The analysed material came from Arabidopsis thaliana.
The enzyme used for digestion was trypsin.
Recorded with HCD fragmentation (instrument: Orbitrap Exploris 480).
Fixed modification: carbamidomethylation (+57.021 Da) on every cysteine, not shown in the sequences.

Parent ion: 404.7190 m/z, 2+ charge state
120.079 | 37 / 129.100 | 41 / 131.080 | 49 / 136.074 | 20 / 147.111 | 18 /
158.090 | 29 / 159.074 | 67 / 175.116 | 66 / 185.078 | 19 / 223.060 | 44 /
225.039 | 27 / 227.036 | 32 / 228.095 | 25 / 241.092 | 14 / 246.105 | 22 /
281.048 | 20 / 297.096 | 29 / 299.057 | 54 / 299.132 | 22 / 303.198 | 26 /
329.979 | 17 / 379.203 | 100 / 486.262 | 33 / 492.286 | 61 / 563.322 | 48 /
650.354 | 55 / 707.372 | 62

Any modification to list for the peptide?
The answer is no.

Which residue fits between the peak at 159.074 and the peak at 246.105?
A residue mass of 87.032, that of serine (S), matches the observed gap of 87.031.

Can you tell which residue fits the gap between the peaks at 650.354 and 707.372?
A difference of 57.018 is observed; it matches glycine (G), residue mass 57.021.

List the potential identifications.
TGSAIGFR
Estimated probability: 99%
Lower-ranked matches: none

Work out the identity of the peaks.
imm. F (120.079); a2 (131.080); y1-NH3 (158.090); b2 (159.074); y1 (175.116); b3-H2O (228.095); b3 (246.105); b4-H2O (299.132); y3 (379.203); y4 (492.286); y5 (563.322); y6 (650.354); y7 (707.372)

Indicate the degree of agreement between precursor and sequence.
The theoretical m/z is 404.7192, which gives an error of -0.6 ppm.